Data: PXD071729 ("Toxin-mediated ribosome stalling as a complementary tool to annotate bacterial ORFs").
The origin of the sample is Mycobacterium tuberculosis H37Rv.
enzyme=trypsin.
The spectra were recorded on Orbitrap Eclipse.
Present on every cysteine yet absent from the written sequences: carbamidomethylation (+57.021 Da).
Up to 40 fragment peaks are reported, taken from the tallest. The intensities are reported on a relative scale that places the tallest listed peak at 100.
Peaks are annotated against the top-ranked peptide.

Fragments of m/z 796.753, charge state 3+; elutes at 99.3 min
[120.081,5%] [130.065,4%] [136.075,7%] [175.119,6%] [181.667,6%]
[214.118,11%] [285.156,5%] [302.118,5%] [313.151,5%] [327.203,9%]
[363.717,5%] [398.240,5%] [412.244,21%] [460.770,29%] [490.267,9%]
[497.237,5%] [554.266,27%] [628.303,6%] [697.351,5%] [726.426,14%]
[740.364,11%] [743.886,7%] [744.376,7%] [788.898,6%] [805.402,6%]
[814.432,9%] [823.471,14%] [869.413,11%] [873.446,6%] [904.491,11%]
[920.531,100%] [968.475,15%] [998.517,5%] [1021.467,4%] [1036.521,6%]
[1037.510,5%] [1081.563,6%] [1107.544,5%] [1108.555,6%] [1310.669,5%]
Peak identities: {"y1": 175.119, "y7": 726.426, "y7++": 363.717, "y8++": 412.244, "y9": 920.531, "y9++": 460.770, "b3": 214.118, "b4": 327.203, "b5": 398.240, "b9": 873.446, "b11": 1107.544, "imm(F)": 120.081, "imm(Y)": 136.075, "b11 isotope": 1108.555}
Candidates:
#1 AAALAFEQAYAM[Oxidation]TLPPPVVAANR	90%
Chemical formula: C108H170N28O31S; Explained intensity: 53%; Measured neutral mass: 2387.237 Da
Apparently also in the isolation window: LGGLETGSVPSPSQIVESVPM[Oxidation]YK, charge 3, m/z 797.74; its peaks: y4 554.266, y6 740.364, b9 814.432, y7 869.413, y8 968.475, b11 998.517, y9 1081.563, b14 1310.669